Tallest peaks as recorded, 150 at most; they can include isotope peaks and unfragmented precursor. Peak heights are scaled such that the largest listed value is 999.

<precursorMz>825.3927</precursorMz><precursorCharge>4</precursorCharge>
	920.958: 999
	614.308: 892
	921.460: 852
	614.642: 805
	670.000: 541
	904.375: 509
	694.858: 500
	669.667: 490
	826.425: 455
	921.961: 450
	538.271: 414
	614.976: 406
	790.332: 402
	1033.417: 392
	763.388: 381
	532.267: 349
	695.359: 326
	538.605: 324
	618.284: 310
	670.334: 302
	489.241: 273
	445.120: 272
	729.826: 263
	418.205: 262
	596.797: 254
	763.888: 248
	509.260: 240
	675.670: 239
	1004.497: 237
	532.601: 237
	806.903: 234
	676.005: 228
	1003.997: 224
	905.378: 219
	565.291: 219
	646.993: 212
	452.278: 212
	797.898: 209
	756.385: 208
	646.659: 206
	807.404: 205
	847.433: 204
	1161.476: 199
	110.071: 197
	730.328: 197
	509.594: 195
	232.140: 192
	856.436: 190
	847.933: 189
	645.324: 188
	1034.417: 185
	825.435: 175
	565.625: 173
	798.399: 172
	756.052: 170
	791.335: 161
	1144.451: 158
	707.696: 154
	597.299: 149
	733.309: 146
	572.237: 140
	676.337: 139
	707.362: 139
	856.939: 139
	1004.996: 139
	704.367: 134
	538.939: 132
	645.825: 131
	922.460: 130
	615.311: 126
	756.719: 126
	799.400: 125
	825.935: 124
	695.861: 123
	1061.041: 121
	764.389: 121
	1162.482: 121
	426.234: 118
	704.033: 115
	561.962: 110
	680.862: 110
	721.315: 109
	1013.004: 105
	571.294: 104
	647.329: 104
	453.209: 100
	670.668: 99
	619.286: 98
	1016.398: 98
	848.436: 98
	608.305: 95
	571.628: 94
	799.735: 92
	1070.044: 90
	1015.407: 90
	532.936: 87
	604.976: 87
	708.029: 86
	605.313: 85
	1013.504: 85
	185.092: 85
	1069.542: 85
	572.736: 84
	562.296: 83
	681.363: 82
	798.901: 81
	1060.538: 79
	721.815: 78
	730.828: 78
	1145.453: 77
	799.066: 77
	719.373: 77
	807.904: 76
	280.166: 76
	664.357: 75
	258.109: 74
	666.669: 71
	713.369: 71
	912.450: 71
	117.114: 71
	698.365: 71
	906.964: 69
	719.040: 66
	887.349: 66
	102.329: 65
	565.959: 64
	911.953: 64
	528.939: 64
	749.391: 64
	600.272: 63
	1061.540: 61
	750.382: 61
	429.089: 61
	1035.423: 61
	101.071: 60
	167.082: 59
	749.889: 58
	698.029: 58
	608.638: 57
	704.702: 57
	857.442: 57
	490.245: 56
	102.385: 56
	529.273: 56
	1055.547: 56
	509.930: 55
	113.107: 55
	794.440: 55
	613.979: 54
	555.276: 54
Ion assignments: y2 232.140, y4 418.205, y5 489.241, y6 618.284, y7 733.309, y8 790.332, y9 904.375, y10 1033.417, y11 1161.476, y14^2+ 729.826, b1 452.278, b3 664.357, b7^2+ 596.797, b8^2+ 645.324, b9^2+ 694.858, b10^2+ 763.388, b10^3+ 509.260, b11^2+ 806.903, b11^3+ 538.271, b12^2+ 856.436, b12^3+ 571.294, b13^2+ 920.958, b13^3+ 614.308, b14^3+ 646.659, b15^2+ 1013.004, b15^3+ 675.670, b16^2+ 1069.542, b16^3+ 713.369, b17^3+ 756.052, b18^3+ 799.066, y6-18 600.272, y9-17 887.349, y10-18 1015.407, y10-17 1016.398, y11-17 1144.451, y11-18^2+ 572.237, y14-17^2+ 721.315, b6-18 1060.538, b11-18^2+ 797.898, b12-18^2+ 847.433, b13-18^2+ 911.953, b15-18^2+ 1003.997, internal-PS-18 167.082, internal-PS 185.092, internal-QE 258.109, internal-PSIQ 426.234, internal-HSVE 453.209, internal-PSIQE 555.276, immonium Q 101.071, immonium H 110.071, reporter 113.107, reporter 117.114, y5 13C 490.245, b10^3+ 13C 509.594, b10^3+ 13C2 509.930, b11^3+ 13C 538.605, b11^3+ 13C2 538.939, b12^3+ 13C 571.628, y11-18^2+ 13C 572.736, b7^2+ 13C 597.299, b13^3+ 13C 614.642, b13^3+ 13C2 614.976, b13^3+ 13C3 615.311, y6 13C 619.286, b8^2+ 13C 645.825, b14^3+ 13C 646.993, b14^3+ 13C2 647.329, b15^3+ 13C 676.005, b15^3+ 13C2 676.337, b9^2+ 13C 695.359, b9^2+ 13C2 695.861, y14-17^2+ 13C 721.815, y14^2+ 13C 730.328, y14^2+ 13C2 730.828, b17^3+ 13C 756.385, b17^3+ 13C2 756.719, b10^2+ 13C 763.888, b10^2+ 13C2 764.389, y8 13C 791.335, b11-18^2+ 13C 798.399, b11-18^2+ 13C2 798.901, b18^3+ 13C 799.400, b18^3+ 13C2 799.735, b11^2+ 13C 807.404, b11^2+ 13C2 807.904, b12-18^2+ 13C 847.933, b12-18^2+ 13C2 848.436, b12^2+ 13C 856.939, b12^2+ 13C2 857.442, y9 13C 905.378, b13-18^2+ 13C 912.450, b13^2+ 13C 921.460, b13^2+ 13C2 921.961, b13^2+ 13C3 922.460, b15-18^2+ 13C 1004.497, b15-18^2+ 13C2 1004.996, b15^2+ 13C 1013.504, y10 13C 1034.417, y10 13C2 1035.423, b6-18 13C 1061.540, b16^2+ 13C 1070.044, y11-17 13C 1145.453, y11 13C 1162.482
Leading candidate: [iTRAQ8plex]-FPDREENPVHSVEPSIQENGDEAGEGR
Probability correct: 99%
Modifications: an iTRAQ 8-plex tag on the N-terminus
Cleavages seen: 20 of 26
Source protein: Vigilin (Hdlbp, Q9Z1A6)
Precursor neutral mass: 3297.542 Da

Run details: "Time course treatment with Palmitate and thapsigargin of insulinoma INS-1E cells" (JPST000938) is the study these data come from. The sample was taken from Rattus rattus. Sample conditions: material: INS-1E insulinoma cells; strain: INS-1E. Protease used: trypsin. Note that the data were acquired on LTQ Orbitrap Velos with HCD fragmentation.